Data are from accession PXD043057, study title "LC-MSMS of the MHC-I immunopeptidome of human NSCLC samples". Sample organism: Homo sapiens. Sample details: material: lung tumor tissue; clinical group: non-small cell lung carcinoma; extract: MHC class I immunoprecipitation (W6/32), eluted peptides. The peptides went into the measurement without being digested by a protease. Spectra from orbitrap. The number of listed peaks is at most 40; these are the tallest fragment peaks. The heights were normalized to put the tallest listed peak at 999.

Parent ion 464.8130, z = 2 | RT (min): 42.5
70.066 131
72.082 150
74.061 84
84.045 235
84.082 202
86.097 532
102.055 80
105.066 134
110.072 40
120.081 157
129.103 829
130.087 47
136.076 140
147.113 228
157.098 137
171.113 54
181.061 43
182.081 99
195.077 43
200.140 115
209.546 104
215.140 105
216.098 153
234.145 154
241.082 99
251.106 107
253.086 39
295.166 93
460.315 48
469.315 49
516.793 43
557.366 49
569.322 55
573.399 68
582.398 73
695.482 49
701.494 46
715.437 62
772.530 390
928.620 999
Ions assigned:
| m/z | ion |
|---|---|
| 72.08 | imm(V) |
| 84.08 | imm(K-NH3) |
| 86.10 | imm(L/I) |
| 129.10 | a2 |
| 130.09 | y1-NH3 |
| 147.11 | y1 |
| 157.10 | b2 |
| 171.11 | internal VA |
| 200.14 | a3 |
| 234.15 | y2 |
| 460.32 | y4 |
| 469.32 | b5 |
| 573.40 | y5 |
| 582.40 | b6 |
| 695.48 | b7 |
| 701.49 | y6 |
| 772.53 | y7 |
| 928.62 | prec |
Ranked matches:
#1 GVAKIIISK (secure, 99%)
Calculated monoisotopic mass: 927.6117 Da
Precursor error: -0.3 ppm
Backbone bonds with an ion: 7 of 8
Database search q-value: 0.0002
Source protein: Mediator of RNA polymerase II transcription subunit 1 (MED1, Q15648)